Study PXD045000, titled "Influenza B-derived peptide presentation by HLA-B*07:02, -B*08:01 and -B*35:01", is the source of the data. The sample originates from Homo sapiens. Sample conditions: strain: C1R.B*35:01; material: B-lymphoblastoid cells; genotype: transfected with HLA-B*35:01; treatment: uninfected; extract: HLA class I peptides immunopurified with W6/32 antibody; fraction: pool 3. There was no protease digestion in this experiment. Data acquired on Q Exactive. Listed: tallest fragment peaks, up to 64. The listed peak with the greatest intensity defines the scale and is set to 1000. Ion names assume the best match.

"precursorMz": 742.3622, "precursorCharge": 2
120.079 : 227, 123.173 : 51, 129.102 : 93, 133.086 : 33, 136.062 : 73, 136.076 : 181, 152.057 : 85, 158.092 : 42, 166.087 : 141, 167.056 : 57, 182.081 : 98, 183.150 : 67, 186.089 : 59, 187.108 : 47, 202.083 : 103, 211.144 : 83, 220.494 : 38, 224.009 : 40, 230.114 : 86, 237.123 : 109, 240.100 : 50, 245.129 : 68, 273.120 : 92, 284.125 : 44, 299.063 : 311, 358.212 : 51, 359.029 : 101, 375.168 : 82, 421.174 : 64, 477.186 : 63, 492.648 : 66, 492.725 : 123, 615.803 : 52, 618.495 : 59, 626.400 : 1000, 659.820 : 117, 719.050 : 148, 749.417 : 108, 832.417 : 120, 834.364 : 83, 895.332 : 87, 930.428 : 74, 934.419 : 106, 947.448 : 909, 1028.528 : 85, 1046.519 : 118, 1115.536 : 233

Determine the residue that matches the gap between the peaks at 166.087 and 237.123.
The match is alanine (A): gap 71.036, residue mass 71.037.

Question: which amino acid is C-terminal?
It is phenylalanine (F).

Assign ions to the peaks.
120.079,immonium F
166.087,y1
183.150,a2
211.144,b2
237.123,y2
273.120,int GSQ
358.212,b3
421.174,y4-NH3
832.417,b8
930.428,b9-NH3
947.448,b9
1046.519,b10
1115.536,b11-H2O

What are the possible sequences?
1. LPFTTGSQDVSNAF (confidence 99%)